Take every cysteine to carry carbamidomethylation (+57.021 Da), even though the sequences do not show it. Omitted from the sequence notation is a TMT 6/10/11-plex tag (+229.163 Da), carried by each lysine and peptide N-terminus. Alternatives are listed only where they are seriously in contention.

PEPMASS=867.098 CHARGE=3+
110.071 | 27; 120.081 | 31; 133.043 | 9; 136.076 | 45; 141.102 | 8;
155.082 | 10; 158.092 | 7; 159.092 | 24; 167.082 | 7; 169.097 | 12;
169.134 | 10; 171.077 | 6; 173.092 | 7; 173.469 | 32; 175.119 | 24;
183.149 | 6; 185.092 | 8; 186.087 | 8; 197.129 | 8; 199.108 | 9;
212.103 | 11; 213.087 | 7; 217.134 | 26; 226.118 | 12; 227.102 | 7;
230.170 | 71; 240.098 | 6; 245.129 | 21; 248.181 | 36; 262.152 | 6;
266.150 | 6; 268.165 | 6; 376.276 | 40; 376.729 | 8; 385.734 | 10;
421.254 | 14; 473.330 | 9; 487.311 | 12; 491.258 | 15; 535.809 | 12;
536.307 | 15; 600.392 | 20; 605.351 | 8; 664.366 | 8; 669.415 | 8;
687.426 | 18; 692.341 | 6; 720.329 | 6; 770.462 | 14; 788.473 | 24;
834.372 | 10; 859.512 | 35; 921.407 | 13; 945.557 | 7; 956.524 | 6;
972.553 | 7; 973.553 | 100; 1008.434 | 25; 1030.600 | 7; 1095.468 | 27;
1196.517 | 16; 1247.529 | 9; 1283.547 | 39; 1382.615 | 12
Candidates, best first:
#1 GLSLSTANPFVSTSSSNNDQTSR (confidence 0.99)
Modified residues: only the fixed ones
Formula: C104[13C]4H176N31[15N]O42
Calculated mass: 2598.2724 Da
Bonds covered: 17 of 22
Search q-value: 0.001
Source protein: BSD domain-containing protein (CTHT_0041350, G0SA84)
Order not shown by the fragments: G1-S3, P9-F10, N18-D19, Q20-T21
Peak identities: 120.081 immonium F; 155.082 int(TA-H2O); 158.092 y1-NH3; 173.092 int(TA); 175.119 y1; 186.087 int(AN); 212.103 int(NP); 217.134 int(PF-CO); 230.170 whole tag; 245.129 int(PF); 262.152 y2; 487.311 b3; 491.258 y4; 600.392 b4; 669.415 b5-H2O; 687.426 b5; 720.329 y6; 770.462 b6-H2O; 788.473 b6; 834.372 y7; 859.512 b7; 921.407 y8; 945.557 a8; 956.524 b8-NH3; 973.553 b8; 1008.434 y9; 1095.468 y10; 1196.517 y11; 1283.547 y12; 1382.615 y13

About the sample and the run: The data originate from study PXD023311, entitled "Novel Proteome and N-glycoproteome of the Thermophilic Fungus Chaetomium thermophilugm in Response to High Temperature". In terms of species, the sample is from Thermochaetoides thermophila. Conditions of this sample: strain: CGMCC 3.17990; material: mycelium; medium: CCM medium; time: 3 days growth; temperature: 30, 50 and 55 °C mixed in one TMT set; fraction: 4. Protein cleavage by trypsin. Recorded with HCD fragmentation (instrument: Q Exactive Plus).